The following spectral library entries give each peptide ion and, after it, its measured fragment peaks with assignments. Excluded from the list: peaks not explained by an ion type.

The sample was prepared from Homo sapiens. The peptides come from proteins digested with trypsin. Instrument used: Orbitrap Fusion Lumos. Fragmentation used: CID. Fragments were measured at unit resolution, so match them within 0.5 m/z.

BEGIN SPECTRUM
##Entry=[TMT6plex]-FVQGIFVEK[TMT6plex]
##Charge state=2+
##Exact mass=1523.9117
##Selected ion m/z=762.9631
        mass    rel. int.          Ion
--------------------------------------
      921.56          100           y6
      751.60           89           y4
      604.29           73     y3 or b3
      377.15           58           b1
     1049.77           56           y7
     1149.66           53           b8
      754.17           45     p-H2O^2+
      476.29           45           b2
      376.17           44           y1
     1148.69           43           y8
      661.36           43           b4
     1020.72           36           b7
      774.43           34           b5
      505.25           34           y2
      746.44           29           a5
     1032.58           22       y7-NH3
      349.20           16           a1
      864.37           15           y5
      448.22           14           a2
      662.47           12   b4 isotope
      922.70           11   y6 isotope
     1150.60           11   b8 isotope
      576.32            8           a3
      487.30            6       y2-H2O
END SPECTRUM
Probability correct: 0.99

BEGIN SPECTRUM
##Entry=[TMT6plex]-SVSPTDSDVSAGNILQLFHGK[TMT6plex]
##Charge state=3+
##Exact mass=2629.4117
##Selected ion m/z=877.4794
        mass    rel. int.          Ion
--------------------------------------
      780.76          100       b14^2+
      570.31           59           y3
      717.48           59           y4
      958.37           53           y6
      433.26           44           y2
      830.53           32           y5
     1117.56           29           b9
     1018.46           29           b8
     1071.66           29           y7
      816.42           28           b6
      807.41           25       y13^2+
      503.27           25           b3
      908.45           24       y15^2+
      757.78           19       y12^2+
     1064.95           18       y18^2+
      571.39           18   y3 isotope
      593.84           16   b10-H2O^2+
      831.63           16   y5 isotope
      817.47           15   b6 isotope
     1108.57           14       y19^2+
      941.43           14       y6-NH3
      678.68           14       y10^2+
      667.14           13       b12^2+
     1204.56           11          b10
      376.24           10           y1
     1275.66            9          b11
      714.22            9       y11^2+
      602.66            9       b10^2+
      701.51            9           b5
      434.30            8   y2 isotope
      724.10            8       b13^2+
      504.31            8   b3 isotope
     1205.62            7  b10 isotope
      942.50            7 y6-NH3 isotope
     1276.60            7  b11 isotope
      509.93            6        b8^2+
      837.00            6       b15^2+
END SPECTRUM
Probability correct: 0.99

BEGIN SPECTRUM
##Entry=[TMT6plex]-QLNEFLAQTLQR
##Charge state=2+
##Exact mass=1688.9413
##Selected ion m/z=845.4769
        mass    rel. int.          Ion
--------------------------------------
      836.83          100     p-H2O^2+
     1332.74           77          y11
      976.70           72           y8
     1219.72           62          y10
      974.54           60           b6
      714.44           58           b4
      861.40           49           b5
     1045.72           49           b7
      716.37           40           y6
      358.19           38           b1
      829.39           32           y7
     1173.68           28           b8
      471.35           27           b2
     1105.52           23           y9
      585.30           22           b3
     1333.89           20  y11 isotope
      330.16           18           a1
      686.34           16           a4
      645.53           16           y5
     1515.75           14          b11
     1274.69           14           b9
      830.27           13   y7 isotope
      833.44           13           a5
      517.28           12           y4
      975.54           10   b6 isotope
      717.32            9   y6 isotope
     1369.70            8      b10-H2O
     1106.53            8   y9 isotope
      946.43            8           a6
     1387.77            7          b10
     1516.79            7  b11 isotope
END SPECTRUM
Probability correct: 0.99

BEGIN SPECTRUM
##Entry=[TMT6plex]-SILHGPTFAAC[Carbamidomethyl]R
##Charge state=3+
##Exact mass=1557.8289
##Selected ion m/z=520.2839
        mass    rel. int.          Ion
--------------------------------------
      543.40          100           b3
      340.76           57        b4^2+
      369.32           57        b5^2+
      680.38           49           b4
      822.42           39           y7
      624.28           37           y5
      411.88           34        y7^2+
      508.75           33        y9^2+
      477.24           31           y4
      459.43           26    b7-H2O^2+
      737.45           26           b5
      514.33           21     p-H2O^3+
      725.33           19           y6
      440.31           19        y8^2+
      354.25           19    y6-H2O^2+
      430.30           18           b2
      577.43           12        b9^2+
      468.37           11        b7^2+
      681.39           11   b4 isotope
      544.46            9   b3 isotope
      532.93            8    b8-H2O^2+
      652.43            8           a4
      612.98            8 b10^2+ or y11-H2O^2+
      823.49            7   y7 isotope
      417.96            7        b6^2+
      692.88            7       b11^2+
      625.42            7   y5 isotope
      541.88            6        b8^2+
      478.18            5   y4 isotope
      738.60            4   b5 isotope
      726.45            4   y6 isotope
      804.43            3       y7-H2O
END SPECTRUM
Probability correct: 0.99

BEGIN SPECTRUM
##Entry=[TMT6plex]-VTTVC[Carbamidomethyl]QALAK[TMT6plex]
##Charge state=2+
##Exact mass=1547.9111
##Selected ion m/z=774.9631
        mass    rel. int.          Ion
--------------------------------------
      766.09          100     p-H2O^2+
     1220.73           22           y9
      919.49           20           y6
      376.29           17           y1
      531.28           13           b3
      630.38           13           b4
      989.58           11           b7
      447.30           11           y2
      329.27           10           b1
     1173.64            9           b9
END SPECTRUM
Probability correct: 0.99